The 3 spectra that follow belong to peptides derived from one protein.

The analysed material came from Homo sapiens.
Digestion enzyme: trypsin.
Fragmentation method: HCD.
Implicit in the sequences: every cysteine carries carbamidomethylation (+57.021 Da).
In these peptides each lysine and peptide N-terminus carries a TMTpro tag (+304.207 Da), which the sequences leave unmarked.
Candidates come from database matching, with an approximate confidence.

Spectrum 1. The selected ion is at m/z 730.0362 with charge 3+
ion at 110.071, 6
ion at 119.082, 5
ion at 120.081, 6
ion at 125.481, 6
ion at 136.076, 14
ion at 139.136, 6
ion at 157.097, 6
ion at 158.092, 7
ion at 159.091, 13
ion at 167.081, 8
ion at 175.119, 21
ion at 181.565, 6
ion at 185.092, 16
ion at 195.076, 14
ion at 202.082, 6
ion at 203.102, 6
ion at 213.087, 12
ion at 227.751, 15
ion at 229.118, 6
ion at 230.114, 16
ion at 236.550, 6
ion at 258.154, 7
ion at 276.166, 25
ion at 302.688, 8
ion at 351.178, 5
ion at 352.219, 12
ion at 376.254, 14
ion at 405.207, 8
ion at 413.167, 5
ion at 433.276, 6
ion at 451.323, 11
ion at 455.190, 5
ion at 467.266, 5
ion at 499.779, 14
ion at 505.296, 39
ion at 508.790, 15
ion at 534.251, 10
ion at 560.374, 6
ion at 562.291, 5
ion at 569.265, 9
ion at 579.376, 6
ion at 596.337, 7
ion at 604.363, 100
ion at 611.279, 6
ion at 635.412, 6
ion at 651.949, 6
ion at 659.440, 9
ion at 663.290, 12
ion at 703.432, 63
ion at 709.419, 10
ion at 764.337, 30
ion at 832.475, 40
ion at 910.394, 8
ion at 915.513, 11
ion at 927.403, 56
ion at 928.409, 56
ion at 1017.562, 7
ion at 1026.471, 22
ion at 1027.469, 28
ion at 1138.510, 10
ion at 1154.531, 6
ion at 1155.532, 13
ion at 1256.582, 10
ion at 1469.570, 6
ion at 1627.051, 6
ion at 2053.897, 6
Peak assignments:
b3	604.363
b4	703.432
y7 iso1	928.409
y7	927.403
b5	832.475
b2	505.296
y6	764.337
y8 iso1	1027.469
y2	276.166
y8	1026.471
y1	175.119
internal TQ	230.114
internal TT-H2O	185.092
b1	376.254
immonium Y	136.076
y5	663.290
b6-H2O	915.513
y4	534.251
y9-NH3²⁺	569.265
y3	405.207
y7-NH3	910.394
y1-NH3	158.092
y2-H2O	258.154
internal EV	229.118
internal TT	203.102
y9	1154.531
Top hit: AEVVETTQVYTEEETR (99%)

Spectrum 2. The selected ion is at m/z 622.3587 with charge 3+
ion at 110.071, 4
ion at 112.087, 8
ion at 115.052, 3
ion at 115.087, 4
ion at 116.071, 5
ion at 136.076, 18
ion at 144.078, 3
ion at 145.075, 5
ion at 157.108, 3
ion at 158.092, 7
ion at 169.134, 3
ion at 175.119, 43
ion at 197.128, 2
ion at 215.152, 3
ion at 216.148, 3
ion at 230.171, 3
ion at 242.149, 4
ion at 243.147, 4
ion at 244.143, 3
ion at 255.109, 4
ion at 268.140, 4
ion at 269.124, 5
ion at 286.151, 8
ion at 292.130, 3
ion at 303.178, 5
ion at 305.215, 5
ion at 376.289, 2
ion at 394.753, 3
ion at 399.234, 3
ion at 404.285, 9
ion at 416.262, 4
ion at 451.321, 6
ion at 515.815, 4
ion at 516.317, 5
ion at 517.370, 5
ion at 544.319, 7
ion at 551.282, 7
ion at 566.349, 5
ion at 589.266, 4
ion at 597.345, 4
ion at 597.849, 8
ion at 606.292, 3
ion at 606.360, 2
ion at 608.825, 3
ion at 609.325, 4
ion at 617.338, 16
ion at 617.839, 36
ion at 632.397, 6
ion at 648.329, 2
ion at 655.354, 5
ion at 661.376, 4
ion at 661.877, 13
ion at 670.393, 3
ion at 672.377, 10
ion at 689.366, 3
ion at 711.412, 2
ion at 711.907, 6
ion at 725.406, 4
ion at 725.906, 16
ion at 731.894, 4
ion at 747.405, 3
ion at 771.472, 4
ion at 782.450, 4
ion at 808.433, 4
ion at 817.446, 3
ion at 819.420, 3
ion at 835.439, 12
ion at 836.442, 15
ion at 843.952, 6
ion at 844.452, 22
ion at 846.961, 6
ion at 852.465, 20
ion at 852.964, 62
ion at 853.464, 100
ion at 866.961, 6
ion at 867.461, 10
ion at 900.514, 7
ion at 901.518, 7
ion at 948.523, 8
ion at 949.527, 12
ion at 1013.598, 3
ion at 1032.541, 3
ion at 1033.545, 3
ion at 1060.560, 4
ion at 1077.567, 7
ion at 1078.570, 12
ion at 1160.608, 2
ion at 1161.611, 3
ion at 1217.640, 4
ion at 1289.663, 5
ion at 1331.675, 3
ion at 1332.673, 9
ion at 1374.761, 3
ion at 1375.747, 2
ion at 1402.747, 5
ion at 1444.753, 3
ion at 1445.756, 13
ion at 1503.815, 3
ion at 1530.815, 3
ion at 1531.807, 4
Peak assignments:
y1	175.119
immonium Y	136.076
y9²⁺	617.338
y6	835.439
y5	672.377
b1	404.285
y7	948.523
y2-NH3	286.151
immonium R-NH3	112.087
y4	544.319
y8	1077.567
b5-NH3 iso1	901.518
b5-NH3	900.514
y1-NH3	158.092
b3	632.397
b2	517.370
y2	303.178
cleaved tag	305.215
y5-NH3	655.354
y3	416.262
b8²⁺	661.376
b9²⁺	725.406
b7²⁺	597.345
b4-NH3	771.472
b6²⁺	515.815
b4²⁺	394.753
y3-NH3	399.234
y11-NH3	1444.753
y1-H2O	157.108
y10-NH3	1331.675
y9-NH3²⁺	608.825
b6-NH3	1013.598
a1	376.289
Top hit: VIDRELYQQLQR (99%)

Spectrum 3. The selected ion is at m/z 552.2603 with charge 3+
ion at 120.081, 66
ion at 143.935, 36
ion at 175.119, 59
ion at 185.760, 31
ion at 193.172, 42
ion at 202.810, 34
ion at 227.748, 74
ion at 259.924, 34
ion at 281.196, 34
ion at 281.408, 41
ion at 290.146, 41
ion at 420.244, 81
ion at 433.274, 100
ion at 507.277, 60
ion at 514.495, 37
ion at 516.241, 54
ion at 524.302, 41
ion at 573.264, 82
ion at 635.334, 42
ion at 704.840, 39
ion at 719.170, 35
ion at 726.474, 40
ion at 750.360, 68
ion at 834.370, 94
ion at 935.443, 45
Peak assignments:
y8	834.370
y5	573.264
b1	420.244
b4	750.360
immonium F	120.081
b2	507.277
y1	175.119
y4	516.241
b7	935.443
b3	635.334
y2	290.146
Top hit: DSQDAGGFGPEDR (99%)

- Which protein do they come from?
  Plectin (PLEC, Q15149).